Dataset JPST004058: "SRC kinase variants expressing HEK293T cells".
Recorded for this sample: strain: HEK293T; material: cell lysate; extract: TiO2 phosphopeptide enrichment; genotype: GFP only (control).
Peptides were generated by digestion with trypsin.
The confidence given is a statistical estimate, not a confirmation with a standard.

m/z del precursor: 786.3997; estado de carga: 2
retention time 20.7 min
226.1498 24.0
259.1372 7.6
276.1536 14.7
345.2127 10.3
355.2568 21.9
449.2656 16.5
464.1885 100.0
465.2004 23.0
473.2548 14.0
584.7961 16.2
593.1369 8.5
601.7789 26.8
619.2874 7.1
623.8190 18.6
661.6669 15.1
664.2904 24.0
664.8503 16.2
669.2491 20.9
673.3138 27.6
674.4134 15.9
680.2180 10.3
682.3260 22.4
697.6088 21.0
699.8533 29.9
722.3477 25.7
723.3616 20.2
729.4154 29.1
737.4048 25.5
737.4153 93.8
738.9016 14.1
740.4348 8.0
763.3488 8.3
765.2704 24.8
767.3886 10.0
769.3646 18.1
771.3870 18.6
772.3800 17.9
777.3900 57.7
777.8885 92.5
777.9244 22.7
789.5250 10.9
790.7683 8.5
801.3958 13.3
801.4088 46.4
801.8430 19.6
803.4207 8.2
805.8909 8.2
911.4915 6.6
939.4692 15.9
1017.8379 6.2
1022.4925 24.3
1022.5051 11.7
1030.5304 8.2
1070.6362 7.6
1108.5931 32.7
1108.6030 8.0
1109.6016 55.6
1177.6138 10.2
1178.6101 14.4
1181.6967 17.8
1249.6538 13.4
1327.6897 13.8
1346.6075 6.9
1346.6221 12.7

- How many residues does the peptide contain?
  Its length is 14 residues.

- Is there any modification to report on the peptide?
  Yes, it has phosphorylation on S4.

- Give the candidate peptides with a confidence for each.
  KPAS(+79.97)PPLPATQQEK [confident, 99%]

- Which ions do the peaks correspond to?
  276.1536 is y2, 801.4088 is y7, 1108.6030 is y10, 1346.6221 is y12, 722.3477 is y13^2, 464.1885 is b4, 771.3870 is b7, 939.4692 is b9, 584.7961 is b11^2, 1177.6138 is y11-H3PO4, 1022.5051 is b10-H2O, 1327.6897 is b13-H3PO4, 737.4048 is prec-H3PO4^2, 777.3900 is prec-H2O^2, 777.8885 is prec-NH3^2, 1178.6101 is y11-H3PO4 M+1

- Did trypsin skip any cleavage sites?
  None.